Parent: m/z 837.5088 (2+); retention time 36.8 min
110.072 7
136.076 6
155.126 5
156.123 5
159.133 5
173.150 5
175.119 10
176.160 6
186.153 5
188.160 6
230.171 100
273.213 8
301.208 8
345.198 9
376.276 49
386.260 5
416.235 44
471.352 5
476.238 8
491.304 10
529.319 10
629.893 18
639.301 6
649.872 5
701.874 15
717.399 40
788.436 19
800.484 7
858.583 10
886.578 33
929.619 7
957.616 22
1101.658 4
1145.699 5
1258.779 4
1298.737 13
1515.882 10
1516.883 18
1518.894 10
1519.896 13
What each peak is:
- y1+, 376.276
- y2+, 491.304
- y4+, 717.399
- y5+, 788.436
- y6+, 1145.699
- y7+, 1258.779
- y7++, 629.893
- b1+, 301.208
- b2+, 416.235
- b3+, 529.319
- b4+, 886.578
- b5+, 957.616
- b8+, 1298.737
- b8++, 649.872
- a1+, 273.213
- a4+, 858.583
- a5+, 929.619
- internal IK[TMT6plex], 471.352
- intact tag, 230.171
Candidate: [TMT6plex]-ADIK[TMT6plex]APEDK[TMT6plex] 0.99
Molecular formula: C66[13C]12H131N14[15N]3O22
Calculated monoisotopic mass: 1672.9968 Da
Precursor error: +3.7 ppm
Share of listed intensity explained: 71%
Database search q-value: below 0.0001
Order not shown by the fragments: P6-E7

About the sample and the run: Organism: Mus musculus. Recorded for this sample: material: skeletal muscle. Digestion of the proteins employed trypsin. Measurements were performed with Q Exactive HF as the instrument.